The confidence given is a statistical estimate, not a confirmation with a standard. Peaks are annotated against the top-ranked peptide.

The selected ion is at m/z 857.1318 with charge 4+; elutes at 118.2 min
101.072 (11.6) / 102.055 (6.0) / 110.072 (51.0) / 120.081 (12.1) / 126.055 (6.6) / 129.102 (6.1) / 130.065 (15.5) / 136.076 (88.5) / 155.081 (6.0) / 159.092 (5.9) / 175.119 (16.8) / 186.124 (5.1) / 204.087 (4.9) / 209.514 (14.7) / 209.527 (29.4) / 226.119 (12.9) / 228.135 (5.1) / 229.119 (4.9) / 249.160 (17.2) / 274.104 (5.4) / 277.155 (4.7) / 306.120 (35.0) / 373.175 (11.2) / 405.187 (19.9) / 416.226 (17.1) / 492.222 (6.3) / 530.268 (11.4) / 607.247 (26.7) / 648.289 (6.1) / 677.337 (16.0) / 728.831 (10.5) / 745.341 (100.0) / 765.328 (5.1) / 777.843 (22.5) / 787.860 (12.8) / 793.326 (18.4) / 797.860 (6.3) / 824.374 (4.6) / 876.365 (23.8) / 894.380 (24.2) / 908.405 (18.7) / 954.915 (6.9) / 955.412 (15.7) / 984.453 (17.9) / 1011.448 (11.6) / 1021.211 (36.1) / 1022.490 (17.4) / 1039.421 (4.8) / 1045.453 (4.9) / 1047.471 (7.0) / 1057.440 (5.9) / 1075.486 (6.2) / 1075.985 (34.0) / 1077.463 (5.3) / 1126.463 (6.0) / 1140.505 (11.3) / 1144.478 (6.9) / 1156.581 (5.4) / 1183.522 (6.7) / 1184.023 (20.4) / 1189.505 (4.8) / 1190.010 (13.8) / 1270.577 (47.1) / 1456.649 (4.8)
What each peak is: 745.341 -> y7; 136.076 -> immonium Y; 110.072 -> immonium H; 1270.577 -> y11; 894.380 -> b22³⁺; 908.405 -> y8; 175.119 -> y1; 955.412 -> y16²⁺ isotope; 226.119 -> int. PQ; 1011.448 -> y17²⁺; 101.072 -> immonium Q; 373.175 -> y7²⁺; 728.831 -> y12²⁺; 954.915 -> y16²⁺; 1183.522 -> y21²⁺; 1075.486 -> y19²⁺; 648.289 -> y6; 102.055 -> immonium E; 159.092 -> immonium W; 274.104 -> int. SEG; 229.119 -> int. LD; 1456.649 -> y12; 824.374 -> y14-NH3²⁺
ID: (carb)-QHVSDWTYSEGALDEAHWPQHYPAC(cam)GGQR
Probability correct: 90%
Modified residues: carbamylation on the N-terminus and carbamidomethylation on C25
Formula: C149H205N45O48S
Calculated monoisotopic mass: 3424.4704 Da
Source protein: Carbonic anhydrase 6 (CA6, P23280)
Protein positions: 18-46
Species: Homo sapiens
Precursor neutral mass: 3424.498 Da
Residues the ladder does not order: Q1-Y8, S9-E10, G11-A12, D14-H17, P19-H21, A24-Q28

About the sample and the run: The sample comes from Homo sapiens. Fragmentation | HCD.